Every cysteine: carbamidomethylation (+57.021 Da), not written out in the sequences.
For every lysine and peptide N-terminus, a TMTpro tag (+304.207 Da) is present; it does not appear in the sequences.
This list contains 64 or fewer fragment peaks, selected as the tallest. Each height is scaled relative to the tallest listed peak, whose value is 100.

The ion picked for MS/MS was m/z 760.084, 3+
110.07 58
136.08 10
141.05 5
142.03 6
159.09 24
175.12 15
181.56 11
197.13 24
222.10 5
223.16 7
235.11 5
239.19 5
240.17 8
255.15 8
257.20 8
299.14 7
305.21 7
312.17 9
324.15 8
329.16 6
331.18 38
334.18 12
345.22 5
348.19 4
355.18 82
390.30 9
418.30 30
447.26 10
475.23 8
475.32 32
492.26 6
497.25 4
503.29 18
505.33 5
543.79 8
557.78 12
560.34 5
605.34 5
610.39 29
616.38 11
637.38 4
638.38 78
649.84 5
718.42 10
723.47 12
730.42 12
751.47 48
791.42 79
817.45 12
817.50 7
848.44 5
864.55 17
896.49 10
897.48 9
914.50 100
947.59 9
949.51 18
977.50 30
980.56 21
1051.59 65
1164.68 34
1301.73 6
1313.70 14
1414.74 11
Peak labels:
110.07 → imm. H
136.08 → imm. Y
159.09 → imm. W
175.12 → y1
255.15 → y2-NH3
305.21 → whole tag
312.17 → y3-NH3
334.18 → AYV internal
348.19 → IAY internal
390.30 → a1
418.30 → b1
447.26 → IAYV internal
475.23 → y4-NH3
492.26 → y4
505.33 → b2
557.78 → b8(2+)
605.34 → y5
649.84 → b10(2+)
718.42 → y6
791.42 → b6
817.50 → y7
949.51 → a7
977.50 → b7
980.56 → y8
1051.59 → y9
1164.68 → y10
1301.73 → y11
Likeliest peptide: LSGGGDWHIAYVLLYGPR
Reliability: 0.99
PTMs: only the fixed ones
Theoretical neutral mass: 2277.2231 Da
Share of listed intensity explained: 43%
Bond coverage: 12 of 17
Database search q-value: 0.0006
Source protein: Ubiquitin carboxyl-terminal hydrolase 14 (USP14, P54578)

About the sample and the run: This one is from Homo sapiens. Recorded for this sample: strain: HEK293T; material: cell lysate; extract: DBIA-labelled cysteine peptides, streptavidin enrichment. The proteins were cleaved with trypsin. Tandem mass spectra were obtained on Orbitrap Eclipse by means of HCD fragmentation.